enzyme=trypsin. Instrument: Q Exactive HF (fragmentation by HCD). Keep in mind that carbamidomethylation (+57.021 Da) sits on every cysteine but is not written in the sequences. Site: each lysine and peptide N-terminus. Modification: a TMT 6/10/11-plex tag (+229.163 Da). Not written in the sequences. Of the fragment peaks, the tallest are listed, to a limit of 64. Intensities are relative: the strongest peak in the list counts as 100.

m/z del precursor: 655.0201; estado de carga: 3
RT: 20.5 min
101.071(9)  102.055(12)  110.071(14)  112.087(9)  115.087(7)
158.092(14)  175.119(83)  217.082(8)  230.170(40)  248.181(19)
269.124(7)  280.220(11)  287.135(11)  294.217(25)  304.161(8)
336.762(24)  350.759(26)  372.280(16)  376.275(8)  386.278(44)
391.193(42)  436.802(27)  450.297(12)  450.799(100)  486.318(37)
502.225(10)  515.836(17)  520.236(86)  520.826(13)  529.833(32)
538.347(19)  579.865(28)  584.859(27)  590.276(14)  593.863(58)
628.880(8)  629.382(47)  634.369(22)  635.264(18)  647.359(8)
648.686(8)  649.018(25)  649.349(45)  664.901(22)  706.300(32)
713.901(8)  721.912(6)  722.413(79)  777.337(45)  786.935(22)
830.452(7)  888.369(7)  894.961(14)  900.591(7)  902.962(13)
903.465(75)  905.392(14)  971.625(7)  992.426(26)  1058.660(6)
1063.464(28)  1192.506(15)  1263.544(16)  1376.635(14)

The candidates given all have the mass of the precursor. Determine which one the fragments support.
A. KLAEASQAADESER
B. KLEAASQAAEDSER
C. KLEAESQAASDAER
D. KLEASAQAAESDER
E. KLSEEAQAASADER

Option A. Match counts for b and y ions: 28 for A, 25 for B, 11 for C, 20 for D and 8 for E.

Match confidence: 0.99
Peak annotations: b_4(2+) (450.80) | y_4 (520.24) | y_1 (175.12) | b_10(2+) (722.41) | b_7(2+) (593.86) | b_8(2+) (629.38) | prec-17(3+) (649.35) | y_7 (777.34) | b_3(2+) (386.28) | y_3 (391.19) | whole tag (230.17) | b_5(2+) (486.32) | b_6(2+) (529.83) | y_6 (706.30) | y_10 (1063.46) | b_7-18(2+) (584.86) | b_2(2+) (350.76) | y_9 (992.43) | b_1(2+) (294.22) | prec-18(3+) (649.02) | b_9(2+) (664.90) | b_11(2+) (786.94) | y_5 (635.26) | y_12 (1263.54) | y_11 (1192.51) | y_1-17 (158.09) | y_8 (905.39) | y_13 (1376.64) | b_6-18(2+) (520.83) | immonium E (102.06) | y_2-17 (287.14) | y_4-18 (502.23) | immonium Q (101.07) | immonium R-17 (112.09) | internal ES (217.08) | y_2 (304.16) | b_10-17(2+) (713.90) | y_8-17 (888.37) | b_4 (900.59) | b_5 (971.63) | b_12(2+) (830.45) | b_6 (1058.66)